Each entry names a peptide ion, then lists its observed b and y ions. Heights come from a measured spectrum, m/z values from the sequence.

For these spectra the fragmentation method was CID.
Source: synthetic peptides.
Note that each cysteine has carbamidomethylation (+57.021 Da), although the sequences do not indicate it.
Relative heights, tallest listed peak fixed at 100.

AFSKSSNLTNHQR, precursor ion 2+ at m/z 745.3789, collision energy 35
• 219.113;3 "b(2)"
• 303.178;15 "y(2)"
• 306.145;6 "b(3)"
• 440.236;24 "y(3)"
• 468.743;6 "b(9)²⁺"
• 485.247;12 "y(8)²⁺"
• 521.272;9 "b(5)"
• 554.279;12 "y(4)"
• 592.810;24 "y(10)²⁺"
• 636.326;68 "y(11)²⁺"
• 655.327;100 "y(5)"
• 658.323;41 "b(12)²⁺"
• 709.860;29 "y(12)²⁺"
• 722.347;44 "b(7)"
• 768.411;24 "y(6)"
• 835.431;12 "b(8)"
• 882.454;15 "y(7)"
• 936.479;3 "b(9)"
• 969.486;32 "y(8)"
• 1050.521;12 "b(10)"
• 1056.518;79 "y(9)"
• 1187.580;9 "b(11)"
• 1271.645;9 "y(11)"
• 1315.639;18 "b(12)"

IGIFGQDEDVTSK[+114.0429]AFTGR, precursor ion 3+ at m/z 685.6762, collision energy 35
• 232.140;5 "y(2)"
• 284.197;9 "b(3)"
• 333.188;13 "y(3)"
• 397.219;8 "y(6)²⁺"
• 431.265;8 "b(4)"
• 440.735;14 "y(7)²⁺"
• 480.257;32 "y(4)"
• 488.287;3 "b(5)"
• 491.259;13 "y(8)²⁺"
• 540.793;16 "y(9)²⁺"
• 551.294;33 "y(5)"
• 598.307;6 "y(10)²⁺"
• 616.345;7 "b(6)"
• 662.828;10 "y(11)²⁺"
• 720.342;17 "y(12)²⁺"
• 731.372;4 "b(7)"
• 784.371;12 "y(13)²⁺"
• 788.386;2 "b(14)²⁺"
• 793.432;10 "y(6)"
• 812.882;76 "y(14)²⁺"
• 860.415;3 "b(8)"
• 861.920;2 "b(15)²⁺"
• 880.464;11 "y(7)"
• 886.416;100 "y(15)²⁺"
• 912.444;3 "b(16)²⁺"
• 942.958;12 "y(16)²⁺"
• 971.469;21 "y(17)²⁺"
• 975.442;10 "b(9)"
• 981.511;10 "y(8)"
• 1074.510;10 "b(10)"
• 1080.580;2 "y(9)"
• 1175.558;4 "b(11)"
• 1195.607;2 "y(10)"
• 1262.590;2 "b(12)"
• 1324.649;1 "y(11)"
• 1439.676;2 "y(12)"

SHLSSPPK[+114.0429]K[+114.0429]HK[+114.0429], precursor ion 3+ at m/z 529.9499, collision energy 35
• 225.098;31 "b(2)"
• 261.156;6 "y(1)"
• 305.153;1 "b(6)²⁺"
• 320.680;6 "y(3)²⁺"
• 338.182;18 "b(3)"
• 398.215;5 "y(2)"
• 425.214;4 "b(4)"
• 474.749;6 "b(8)²⁺"
• 490.275;9 "y(5)²⁺"
• 512.246;50 "b(5)"
• 538.802;50 "y(6)²⁺"
• 582.318;19 "y(7)²⁺"
• 595.817;3 "b(9)²⁺"
• 609.299;3 "b(6)"
• 625.834;36 "y(8)²⁺"
• 640.353;7 "y(3)"
• 664.347;9 "b(10)²⁺"
• 682.376;100 "y(9)²⁺"
• 706.352;1 "b(7)"
• 882.490;2 "y(4)"
• 979.543;2 "y(5)"